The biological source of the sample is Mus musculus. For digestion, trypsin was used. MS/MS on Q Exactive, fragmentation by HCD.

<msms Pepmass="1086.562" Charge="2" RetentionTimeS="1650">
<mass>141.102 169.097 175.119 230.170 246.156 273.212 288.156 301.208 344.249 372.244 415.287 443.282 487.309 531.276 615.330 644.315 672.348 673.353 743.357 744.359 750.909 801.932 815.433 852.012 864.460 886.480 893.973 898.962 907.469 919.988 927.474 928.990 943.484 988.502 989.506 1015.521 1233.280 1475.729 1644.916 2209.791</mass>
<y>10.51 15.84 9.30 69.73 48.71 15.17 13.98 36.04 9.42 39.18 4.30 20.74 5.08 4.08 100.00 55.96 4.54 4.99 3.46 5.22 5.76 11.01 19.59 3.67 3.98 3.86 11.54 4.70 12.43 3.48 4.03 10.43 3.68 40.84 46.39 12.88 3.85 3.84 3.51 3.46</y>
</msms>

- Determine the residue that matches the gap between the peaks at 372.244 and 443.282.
  Difference 71.038, in line with alanine (A) (residue mass 71.037).

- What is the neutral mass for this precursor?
  2171.109 Da. Working: subtract the proton mass 1.00728 from the m/z, then multiply by 2.

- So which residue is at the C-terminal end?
  T = threonine.

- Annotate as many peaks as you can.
  288.156 → y3 +PAT
301.208 → b1 +(+229.16)-A
372.244 → b2 +A
443.282 → b3 +A
615.330 → b5 +GD
672.348 → b6 +G
927.474 → b9 +PSA
750.909 → b12^2 +SEK(+229.16)
815.433 → b13^2 +E
907.469 → b15^2 +PS
898.962 → b15-NH3^2
273.212 → a1
344.249 → a2
415.287 → a3
141.102 → AP-CO internal
169.097 → AP internal
487.309 → EK(+229.16) internal
230.170 → whole tag

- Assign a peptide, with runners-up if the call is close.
  (+229.16)-AAAGDGPSASEK(+229.16)EPSAPAT
ID confidence: 0.99

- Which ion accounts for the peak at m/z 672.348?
  That peak, m/z 672.348, is b6: the first 6 residues (AAAGDG), charge 1+.

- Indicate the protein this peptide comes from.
  Myosin light chain kinase 2, skeletal/cardiac muscle (Mylk2, Q8VCR8), residues 23 to 41.

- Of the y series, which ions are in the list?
  y3.